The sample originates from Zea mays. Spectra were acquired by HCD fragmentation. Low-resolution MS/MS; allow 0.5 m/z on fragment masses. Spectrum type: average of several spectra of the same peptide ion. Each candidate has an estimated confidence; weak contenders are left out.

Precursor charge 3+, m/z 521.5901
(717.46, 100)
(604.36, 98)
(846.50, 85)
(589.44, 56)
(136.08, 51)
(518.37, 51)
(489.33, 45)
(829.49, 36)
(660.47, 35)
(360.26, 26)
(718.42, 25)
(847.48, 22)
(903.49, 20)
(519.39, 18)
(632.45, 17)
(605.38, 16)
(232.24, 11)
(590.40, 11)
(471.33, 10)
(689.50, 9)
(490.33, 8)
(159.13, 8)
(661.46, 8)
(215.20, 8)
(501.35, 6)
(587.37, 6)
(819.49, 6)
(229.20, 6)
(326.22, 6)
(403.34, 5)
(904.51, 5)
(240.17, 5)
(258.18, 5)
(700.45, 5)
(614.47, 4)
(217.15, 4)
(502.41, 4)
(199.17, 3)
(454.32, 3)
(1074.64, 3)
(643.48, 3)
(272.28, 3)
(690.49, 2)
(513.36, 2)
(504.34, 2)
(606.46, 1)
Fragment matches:
232.24: y2 +GR
360.26: y3 +Q
489.33: y4 +E
604.36: y5 +D
903.49: y8 +GEL
403.34: b3 +RFV
518.37: b4 +D
589.44: b5 +A
660.47: b6 +A
1074.64: b10
215.20: y2-NH3
587.37: y5-NH3
501.35: b4-NH3
643.48: b6-NH3
632.45: a6
689.50: a7
471.33: y4-H2O or b9-H2O++
717.46: y6 or b7
829.49: y7-NH3 or b8-NH3
846.50: y7 or b8
490.33: y4 iso1
519.39: b4 iso1
590.40: b5 iso1
605.38: y5 iso1
661.46: b6 iso1
904.51: y8 iso1
Interpretation: RFVDAAGELDEQGR (prob. 99%)
Intensity explained: 81% | Cleavages seen: 8 of 13 | Residues whose order the peaks leave open: R1-V3, G7-L9, G13-R14